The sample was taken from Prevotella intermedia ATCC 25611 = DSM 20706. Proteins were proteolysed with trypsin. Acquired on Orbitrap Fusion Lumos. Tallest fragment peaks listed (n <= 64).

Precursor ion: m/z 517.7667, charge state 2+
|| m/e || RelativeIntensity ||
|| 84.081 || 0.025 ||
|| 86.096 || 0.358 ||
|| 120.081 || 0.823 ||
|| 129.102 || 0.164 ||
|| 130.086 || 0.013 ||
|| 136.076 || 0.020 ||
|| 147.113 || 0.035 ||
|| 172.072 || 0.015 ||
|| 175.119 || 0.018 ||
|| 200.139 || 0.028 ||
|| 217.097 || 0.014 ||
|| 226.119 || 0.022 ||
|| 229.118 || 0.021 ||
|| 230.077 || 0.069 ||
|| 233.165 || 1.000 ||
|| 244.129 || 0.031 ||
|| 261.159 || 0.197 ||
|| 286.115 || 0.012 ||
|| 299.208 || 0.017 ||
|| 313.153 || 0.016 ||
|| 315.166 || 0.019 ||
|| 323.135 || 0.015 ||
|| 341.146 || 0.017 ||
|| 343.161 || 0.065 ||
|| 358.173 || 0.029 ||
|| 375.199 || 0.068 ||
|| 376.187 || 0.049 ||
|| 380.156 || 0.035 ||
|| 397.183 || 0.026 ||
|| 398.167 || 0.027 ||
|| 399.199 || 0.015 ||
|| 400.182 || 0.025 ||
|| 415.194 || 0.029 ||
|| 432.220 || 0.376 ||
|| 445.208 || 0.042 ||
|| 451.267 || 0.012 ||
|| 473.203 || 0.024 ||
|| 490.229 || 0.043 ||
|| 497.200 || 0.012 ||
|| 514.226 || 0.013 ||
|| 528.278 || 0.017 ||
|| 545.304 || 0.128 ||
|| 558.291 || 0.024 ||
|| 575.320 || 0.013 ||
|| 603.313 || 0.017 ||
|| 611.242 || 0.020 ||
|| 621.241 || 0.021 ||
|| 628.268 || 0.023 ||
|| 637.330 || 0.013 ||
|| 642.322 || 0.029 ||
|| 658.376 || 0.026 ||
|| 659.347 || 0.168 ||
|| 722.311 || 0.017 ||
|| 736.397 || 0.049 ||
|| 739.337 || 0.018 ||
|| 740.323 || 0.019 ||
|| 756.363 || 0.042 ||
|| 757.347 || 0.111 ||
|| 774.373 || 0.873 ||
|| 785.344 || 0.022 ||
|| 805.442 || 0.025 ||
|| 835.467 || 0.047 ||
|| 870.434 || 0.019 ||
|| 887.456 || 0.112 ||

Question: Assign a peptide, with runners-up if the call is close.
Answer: FIDNIGNNK
Match probability: 99%

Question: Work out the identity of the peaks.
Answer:
* 84.08 = immonium K-NH3
* 86.10 = immonium L/I
* 120.08 = immonium F
* 129.10 = y1-H2O
* 130.09 = y1-NH3
* 147.11 = y1
* 172.07 = int. GN
* 229.12 = int. ID
* 230.08 = int. DN
* 233.17 = a2
* 244.13 = y2-NH3
* 261.16 = b2
* 286.12 = int. GNN
* 343.16 = int. IDN
* 358.17 = b3-H2O
* 375.20 = y3
* 376.19 = b3
* 399.20 = int. NIGN
* 400.18 = int. DNIG
* 415.19 = y4-NH3
* 432.22 = y4
* 473.20 = b4-NH3
* 490.23 = b4
* 528.28 = y5-NH3
* 545.30 = y5
* 575.32 = a5
* 603.31 = b5
* 642.32 = b6-H2O
* 659.35 = y6
* 756.36 = b7-H2O
* 757.35 = b7-NH3
* 774.37 = b7
* 870.43 = y8-NH3
* 887.46 = y8

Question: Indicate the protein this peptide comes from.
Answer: tRNA threonylcarbamoyladenosine biosynthesis protein TsaE (CTM59_03695, A0A2M8TMT1), residues 18 to 26; it is shared, with other genes numbering 7.

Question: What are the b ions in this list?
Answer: b2, b3, b4, b5 and b7.